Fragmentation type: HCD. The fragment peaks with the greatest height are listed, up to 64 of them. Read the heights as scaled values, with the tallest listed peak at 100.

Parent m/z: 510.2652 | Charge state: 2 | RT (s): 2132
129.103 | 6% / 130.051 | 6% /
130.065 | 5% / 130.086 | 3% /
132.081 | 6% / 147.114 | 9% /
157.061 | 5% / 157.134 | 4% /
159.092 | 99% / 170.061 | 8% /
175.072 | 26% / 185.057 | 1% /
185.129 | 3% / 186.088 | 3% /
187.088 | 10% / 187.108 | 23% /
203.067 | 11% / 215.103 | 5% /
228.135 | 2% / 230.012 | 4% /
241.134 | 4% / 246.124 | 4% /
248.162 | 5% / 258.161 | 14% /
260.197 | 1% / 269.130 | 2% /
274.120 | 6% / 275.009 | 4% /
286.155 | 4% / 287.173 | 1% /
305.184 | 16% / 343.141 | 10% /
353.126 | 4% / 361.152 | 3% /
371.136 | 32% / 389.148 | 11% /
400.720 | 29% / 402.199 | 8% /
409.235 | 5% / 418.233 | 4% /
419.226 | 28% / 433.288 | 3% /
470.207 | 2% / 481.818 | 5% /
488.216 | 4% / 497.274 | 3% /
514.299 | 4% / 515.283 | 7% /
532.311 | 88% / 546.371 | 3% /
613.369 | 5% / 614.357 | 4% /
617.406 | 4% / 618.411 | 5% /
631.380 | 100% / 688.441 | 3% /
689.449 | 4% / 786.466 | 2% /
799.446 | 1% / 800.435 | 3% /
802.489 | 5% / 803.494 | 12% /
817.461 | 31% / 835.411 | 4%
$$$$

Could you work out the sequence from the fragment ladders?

The precursor, m/z 510.2652 with charge state 2+, has neutral mass 1018.516 Da.

y ladder (C-terminus first), start = water + proton (19.018):
y1 147.114: +128.096 = K
y2 248.162: +101.048 = T
y3 305.184: +57.022 = G
y4 419.226: +114.042 = N
y5 532.311: +113.085 = L/I
y6 631.380: +99.069 = V
y7 817.461: +186.081 = W
Between the last y ion and the whole peptide (MH+): 202.06 = a mass that would fit A + M, or D + S

Here is the b series, read from the N-terminus and starting from a proton (1.007):
b2 203.067: +202.060 = a mass that would fit A + M, or D + S
b3 389.148: +186.081 = W
b4 488.216: +99.068 = V

So far the sequence reads {202.060}WVLNGTK, with masses in place of the unread parts. L stands for leucine or isoleucine, which have the same mass.

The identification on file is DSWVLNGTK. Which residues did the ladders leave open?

- DS: calculated 202.059, observed 202.060
Total: 1018.508 Da calculated, 1018.516 Da from the precursor.

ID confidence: secure
Peak annotations:
mz,ion
129.103,y1-H2O
130.086,y1-NH3
147.114,y1
159.092,immonium W
175.072,a2
185.057,b2-H2O
203.067,b2
228.135,int LN
246.124,int SW-CO
248.162,y2
258.161,int WV-CO
274.120,int SW
286.155,int WV
287.173,y3-H2O
305.184,y3
361.152,a3
371.136,b3-H2O
389.148,b3
400.720,y7-NH3++
402.199,y4-NH3
409.235,y7++
419.226,y4
470.207,b4-H2O
488.216,b4
514.299,y5-H2O
515.283,y5-NH3
532.311,y5
613.369,y6-H2O
614.357,y6-NH3
631.380,y6
799.446,y7-H2O
800.435,y7-NH3
817.461,y7